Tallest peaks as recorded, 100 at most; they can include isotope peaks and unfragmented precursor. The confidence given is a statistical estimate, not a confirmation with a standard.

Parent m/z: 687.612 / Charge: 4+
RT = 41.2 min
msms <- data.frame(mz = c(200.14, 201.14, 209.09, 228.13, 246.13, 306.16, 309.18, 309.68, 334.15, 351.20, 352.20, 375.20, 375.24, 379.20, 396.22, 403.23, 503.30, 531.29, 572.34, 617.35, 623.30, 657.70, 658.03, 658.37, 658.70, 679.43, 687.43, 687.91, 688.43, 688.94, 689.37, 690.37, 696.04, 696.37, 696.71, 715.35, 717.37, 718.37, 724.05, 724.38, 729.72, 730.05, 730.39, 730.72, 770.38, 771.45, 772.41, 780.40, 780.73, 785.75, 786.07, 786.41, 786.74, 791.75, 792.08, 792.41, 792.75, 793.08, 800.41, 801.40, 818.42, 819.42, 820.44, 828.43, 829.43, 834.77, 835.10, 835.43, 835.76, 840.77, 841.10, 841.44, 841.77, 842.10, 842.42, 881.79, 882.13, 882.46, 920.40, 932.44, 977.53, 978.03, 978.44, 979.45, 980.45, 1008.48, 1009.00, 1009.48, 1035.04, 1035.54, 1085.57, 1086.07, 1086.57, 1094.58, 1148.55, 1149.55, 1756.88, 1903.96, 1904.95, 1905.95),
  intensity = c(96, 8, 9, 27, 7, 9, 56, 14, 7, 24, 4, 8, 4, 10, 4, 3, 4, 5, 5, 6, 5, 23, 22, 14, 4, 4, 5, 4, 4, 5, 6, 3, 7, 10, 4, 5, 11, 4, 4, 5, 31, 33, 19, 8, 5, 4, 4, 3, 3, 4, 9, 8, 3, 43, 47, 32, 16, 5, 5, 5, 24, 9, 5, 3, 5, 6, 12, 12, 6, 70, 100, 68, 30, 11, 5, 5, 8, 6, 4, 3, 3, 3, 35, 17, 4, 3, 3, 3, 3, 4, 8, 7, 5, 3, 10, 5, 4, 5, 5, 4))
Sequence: NIFWTDSNLDRIEVAKLDGTQRR
Reliability: 90%
Not ruled out: none found
Mods: none
Chemical formula: C119H191N37O38
Cleavages seen: 8 of 22
Species: Homo sapiens
Observed mass: 2746.419 Da
Peak labels: 841.10 [y21^3 isotope] | 200.14 [a2] | 840.77 [y21^3] | 841.44 [y21^3 2nd isotope] | 309.18 [y5^2] | 792.08 [y20^3 isotope] | 791.75 [y20^3] | 730.05 [y19^3 isotope] | 792.41 [y20^3 2nd isotope] | 729.72 [y19^3] | 841.77 [y21^3 3rd isotope] | 228.13 [b2] | 657.70 [y17^3] | 658.03 [y17^3 isotope] | 730.39 [y19^3 2nd isotope] | 792.75 [y20^3 3rd isotope] | 309.68 [y5^2 isotope] | 658.37 [y17^3 2nd isotope] | 696.37 [y18^3 isotope] | 306.16 [internal-FW-CO] | 201.14 [a2 isotope] | 730.72 [y19^3 3rd isotope] | 696.04 [y18^3] | 334.15 [internal-FW] | 617.35 [y5] | 715.35 [y6-NH3] | 572.34 [y10^2] | 1035.54 [y18-NH3^2 isotope] | 1756.88 [b15-H2O] | 771.45 [y13^2] | 696.71 [y18^3 2nd isotope] | 658.70 [y17^3 3rd isotope] | 828.43 [y7-NH3] | 1035.04 [y18-NH3^2] | 977.53 [y17-NH3^2] | 978.03 [y17-NH3^2 isotope]

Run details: Sample source (organism): Homo sapiens. Sample details: strain: primary adipose-derived stem cells; medium: StemPro E8 serum- and albumin-free medium; time: 24 h preconditioning; method: nanoUPLC C18 reversed phase, Q Exactive Plus, positive mode, label-free. Proteolytic enzyme: trypsin. The experiment used HCD for fragmentation.